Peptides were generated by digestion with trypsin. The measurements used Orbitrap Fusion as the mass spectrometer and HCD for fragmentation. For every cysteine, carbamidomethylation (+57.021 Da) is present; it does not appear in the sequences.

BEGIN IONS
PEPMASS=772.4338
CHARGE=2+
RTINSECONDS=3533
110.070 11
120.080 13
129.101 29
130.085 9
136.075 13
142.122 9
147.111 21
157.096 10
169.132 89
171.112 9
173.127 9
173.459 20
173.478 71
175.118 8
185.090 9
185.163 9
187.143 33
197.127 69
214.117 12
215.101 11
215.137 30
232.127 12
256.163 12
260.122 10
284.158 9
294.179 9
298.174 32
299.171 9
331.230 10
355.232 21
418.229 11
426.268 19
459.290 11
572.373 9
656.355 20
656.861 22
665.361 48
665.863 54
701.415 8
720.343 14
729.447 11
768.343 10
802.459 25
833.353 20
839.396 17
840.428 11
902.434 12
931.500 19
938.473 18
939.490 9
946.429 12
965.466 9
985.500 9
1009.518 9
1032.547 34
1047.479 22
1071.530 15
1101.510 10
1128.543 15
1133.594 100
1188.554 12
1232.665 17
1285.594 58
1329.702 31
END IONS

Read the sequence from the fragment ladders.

Neutral mass 1542.853 Da (precursor m/z 772.4338, 2+).

Take water plus a proton (19.018) as the start and read the y series from the C-terminus:
y1 147.111: +128.093 = K
y3 331.230: +184.119 = possibly A + L/I (order not shown)
y4 459.290: +128.060 = Q
y5 572.373: +113.083 = L/I
y6 701.415: +129.042 = E
y7 802.459: +101.044 = T
y8 931.500: +129.041 = E
y9 1032.547: +101.047 = T
y10 1133.594: +101.047 = T
y11 1232.665: +99.071 = V
y12 1329.702: +97.037 = P
What is left from the last y ion to MH+: 214.16 = residues left unassigned

Partial sequence: <214.16>PVTTETELQ<184.119>K. L is written for L/I.

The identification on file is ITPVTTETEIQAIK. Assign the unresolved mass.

IT accounts for the 214.16 gap (calc. 214.132).
AI accounts for the 184.119 gap (calc. 184.121).
The whole peptide comes to 1542.850 Da, against 1542.853 measured.

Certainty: near certain
Peaks accounted for:
129.101: y1-H2O
130.085: y1-NH3
147.111: y1
187.143: a2
197.127: b2-H2O
215.137: b2
294.179: b3-H2O
298.174: internal TPV
331.230: y3
426.268: internal IQAI
459.290: y4
572.373: y5
656.355: y12-H2O(2+)
656.861: y12-H2O(2+)+i
665.361: y12(2+)
665.863: y12(2+)+i
701.415: y6
802.459: y7
931.500: y8
1032.547: y9
1133.594: y10
1232.665: y11
1329.702: y12